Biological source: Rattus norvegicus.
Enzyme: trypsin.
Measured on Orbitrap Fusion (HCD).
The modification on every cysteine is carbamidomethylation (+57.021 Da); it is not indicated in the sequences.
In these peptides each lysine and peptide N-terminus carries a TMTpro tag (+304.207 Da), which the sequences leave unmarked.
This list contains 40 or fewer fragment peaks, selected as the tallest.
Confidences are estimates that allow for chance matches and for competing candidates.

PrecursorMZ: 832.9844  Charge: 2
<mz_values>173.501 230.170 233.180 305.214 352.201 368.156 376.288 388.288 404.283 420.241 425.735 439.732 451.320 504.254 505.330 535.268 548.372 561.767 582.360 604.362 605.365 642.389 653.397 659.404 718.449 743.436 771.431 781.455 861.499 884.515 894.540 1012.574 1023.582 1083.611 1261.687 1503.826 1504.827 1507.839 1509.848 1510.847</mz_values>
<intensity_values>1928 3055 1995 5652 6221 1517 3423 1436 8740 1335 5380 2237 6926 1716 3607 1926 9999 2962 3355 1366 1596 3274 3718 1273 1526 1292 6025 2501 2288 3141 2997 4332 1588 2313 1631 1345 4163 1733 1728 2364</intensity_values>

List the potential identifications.
VTHELQAMK [99%]

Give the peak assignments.
451.32 [y1+], 582.36 [y2+], 653.40 [y3+], 781.46 [y4+], 894.54 [y5+], 1023.58 [y6+], 1261.69 [y8+], 404.28 [b1+], 505.33 [b2+], 642.39 [b3+], 771.43 [b4+], 884.52 [b5+], 1012.57 [b6+], 1083.61 [b7+], 376.29 [a1+], 743.44 [a4+], 368.16 [internal-THE], 305.21 [tag ion]

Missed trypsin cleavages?
No missed cleavages.